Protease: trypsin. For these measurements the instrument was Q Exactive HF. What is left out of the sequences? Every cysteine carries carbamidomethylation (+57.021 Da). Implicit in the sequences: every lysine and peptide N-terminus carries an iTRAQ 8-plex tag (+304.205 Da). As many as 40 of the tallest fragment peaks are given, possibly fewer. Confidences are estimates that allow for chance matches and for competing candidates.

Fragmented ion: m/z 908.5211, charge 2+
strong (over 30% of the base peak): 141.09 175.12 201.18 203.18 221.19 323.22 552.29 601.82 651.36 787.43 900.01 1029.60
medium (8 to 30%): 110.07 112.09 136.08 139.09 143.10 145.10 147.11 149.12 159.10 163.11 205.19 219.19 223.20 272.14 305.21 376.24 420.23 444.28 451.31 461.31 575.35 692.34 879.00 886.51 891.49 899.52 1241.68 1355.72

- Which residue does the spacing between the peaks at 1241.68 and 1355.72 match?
  Observed 114.04, residue mass 114.04, matched to asparagine (N).

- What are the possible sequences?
  RNPDGSTAVVILNR
Posterior probability: 0.99
Runners-up: -

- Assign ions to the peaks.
  175.12 (y1), 1029.60 (y10), 1241.68 (y12), 1355.72 (y13), 461.31 (b1), 575.35 (b2), 787.43 (b4), 552.29 (b8 2+), 601.82 (b9 2+), 651.36 (b10 2+), 272.14 (y2-NH3), 899.52 (parent-H2O 2+), 900.01 (parent-NH3 2+), 112.09 (imm. R-NH3)

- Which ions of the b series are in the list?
  b1, b2, b4, b8, b9 and b10.

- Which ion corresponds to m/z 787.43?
  The signal at m/z 787.43 corresponds to b4, namely the first 4 residues (RNPD), charge 1+.

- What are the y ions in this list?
  y1, y10, y12 and y13.

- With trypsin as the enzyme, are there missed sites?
  1: after R1.